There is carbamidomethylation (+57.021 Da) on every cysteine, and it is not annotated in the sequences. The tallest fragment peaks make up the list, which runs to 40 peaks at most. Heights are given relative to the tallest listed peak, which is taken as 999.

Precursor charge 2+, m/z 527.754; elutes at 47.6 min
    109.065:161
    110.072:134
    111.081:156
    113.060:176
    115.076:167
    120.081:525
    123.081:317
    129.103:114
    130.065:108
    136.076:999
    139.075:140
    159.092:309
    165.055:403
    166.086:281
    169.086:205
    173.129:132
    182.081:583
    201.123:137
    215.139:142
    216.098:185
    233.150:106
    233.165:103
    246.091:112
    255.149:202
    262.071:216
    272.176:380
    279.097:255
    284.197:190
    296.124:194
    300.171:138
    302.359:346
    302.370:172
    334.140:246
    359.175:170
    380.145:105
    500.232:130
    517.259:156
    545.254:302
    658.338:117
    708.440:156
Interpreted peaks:
y1 182.081
y2 296.124
b2 300.171
b5 545.254
b6 658.338
y2-NH3 279.097
y3-NH3 380.145
a2 272.176
a5 517.259
GGM internal 246.091
LGGM internal 359.175
immonium Y 136.076
immonium W 159.092
Proposed sequence: WLGGMLTNY - secure
Modifications: none
Monoisotopic mass: 1053.4954 Da
Share of listed intensity explained: 42%
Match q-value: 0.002
Cleavage: one end was not made by the enzyme
Stretches of unproven order: W1-L2, G3-M5

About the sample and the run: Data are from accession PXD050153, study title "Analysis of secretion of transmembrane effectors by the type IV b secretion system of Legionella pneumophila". Material from Legionella pneumophila was analysed. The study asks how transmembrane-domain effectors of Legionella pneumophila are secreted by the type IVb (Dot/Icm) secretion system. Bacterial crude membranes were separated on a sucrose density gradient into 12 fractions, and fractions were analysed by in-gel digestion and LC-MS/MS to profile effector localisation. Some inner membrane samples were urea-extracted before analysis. Digestion was done with trypsin. MS instrument: Q Exactive | fragmentation: HCD.